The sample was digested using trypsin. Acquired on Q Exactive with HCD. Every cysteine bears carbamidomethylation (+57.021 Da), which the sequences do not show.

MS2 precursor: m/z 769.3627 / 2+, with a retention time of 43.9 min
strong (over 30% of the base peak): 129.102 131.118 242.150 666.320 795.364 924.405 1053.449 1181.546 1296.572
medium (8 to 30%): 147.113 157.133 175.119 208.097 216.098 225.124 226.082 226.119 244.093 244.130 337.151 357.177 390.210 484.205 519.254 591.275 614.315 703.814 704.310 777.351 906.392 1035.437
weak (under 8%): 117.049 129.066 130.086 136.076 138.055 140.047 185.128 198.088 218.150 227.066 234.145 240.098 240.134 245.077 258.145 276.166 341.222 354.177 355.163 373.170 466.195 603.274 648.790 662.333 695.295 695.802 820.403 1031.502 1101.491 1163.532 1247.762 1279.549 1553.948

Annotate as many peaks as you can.
175.119 y1, 276.166 y2, 390.210 y3, 519.254 y4, 666.320 y5, 795.364 y6, 924.405 y7, 1053.449 y8, 1181.546 y9, 591.275 y9 2+, 357.177 b3, 614.315 b5, 777.351 y6-H2O, 906.392 y7-H2O, 1035.437 y8-H2O, 1163.532 y9-H2O, 198.088 int NT-H2O, 216.098 int NT, 226.082 int EN-H2O, 240.134 int EK-H2O, 244.093 int EN, 258.145 int EK

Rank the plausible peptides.
VQEKEEEFENTR 0.99

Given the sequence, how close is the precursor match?
We calculate m/z 769.3601, so the error is +3.4 ppm.

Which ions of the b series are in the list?
b3 and b5.

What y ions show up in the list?
y1, y2, y3, y4, y5, y6, y7, y8 and y9.